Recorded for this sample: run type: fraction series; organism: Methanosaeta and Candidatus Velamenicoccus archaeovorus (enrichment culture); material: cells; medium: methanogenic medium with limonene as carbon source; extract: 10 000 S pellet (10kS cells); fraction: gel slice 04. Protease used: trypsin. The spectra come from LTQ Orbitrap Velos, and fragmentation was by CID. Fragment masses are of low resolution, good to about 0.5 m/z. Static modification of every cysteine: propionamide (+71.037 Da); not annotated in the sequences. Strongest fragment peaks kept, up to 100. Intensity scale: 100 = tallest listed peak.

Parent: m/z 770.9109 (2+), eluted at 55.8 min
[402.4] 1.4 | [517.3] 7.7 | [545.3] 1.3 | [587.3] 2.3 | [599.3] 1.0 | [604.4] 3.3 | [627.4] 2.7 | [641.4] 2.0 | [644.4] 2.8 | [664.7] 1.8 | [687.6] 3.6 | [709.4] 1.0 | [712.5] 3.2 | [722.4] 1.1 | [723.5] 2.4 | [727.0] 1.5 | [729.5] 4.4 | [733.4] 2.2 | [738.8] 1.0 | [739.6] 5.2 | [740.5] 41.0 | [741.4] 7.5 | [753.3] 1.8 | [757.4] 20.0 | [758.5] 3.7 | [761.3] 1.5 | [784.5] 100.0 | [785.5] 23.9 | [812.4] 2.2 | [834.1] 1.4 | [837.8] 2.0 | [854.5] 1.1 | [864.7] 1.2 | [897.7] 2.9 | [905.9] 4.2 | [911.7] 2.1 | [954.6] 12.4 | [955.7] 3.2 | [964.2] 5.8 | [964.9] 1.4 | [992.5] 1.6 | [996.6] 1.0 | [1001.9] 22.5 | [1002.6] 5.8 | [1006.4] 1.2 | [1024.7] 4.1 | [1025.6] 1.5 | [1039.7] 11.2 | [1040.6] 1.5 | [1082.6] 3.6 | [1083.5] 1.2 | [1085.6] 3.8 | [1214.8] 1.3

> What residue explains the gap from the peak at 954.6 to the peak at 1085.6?
Delta = 131.0; match: methionine (M) (residue mass 131.0).

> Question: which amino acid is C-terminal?
Arginine (R)

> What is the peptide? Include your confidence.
{"VLNEMGIPGIDVQR": "99%"}

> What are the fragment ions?
y7 784.5
b7-NH3 740.5
y7 13C 785.5
b7 757.4
y9 954.6
y4 517.3
b7-NH3 13C 741.4
b7-H2O 739.6
a7 729.5
b10 1024.7
y10 1085.6
b7 13C 758.5
y6 687.6
y9 13C 955.7
y8 897.7
b6 644.4
b6-NH3 627.4
b5 587.3
b9 911.7
b10 13C 1025.6
y3 402.4
b8 854.5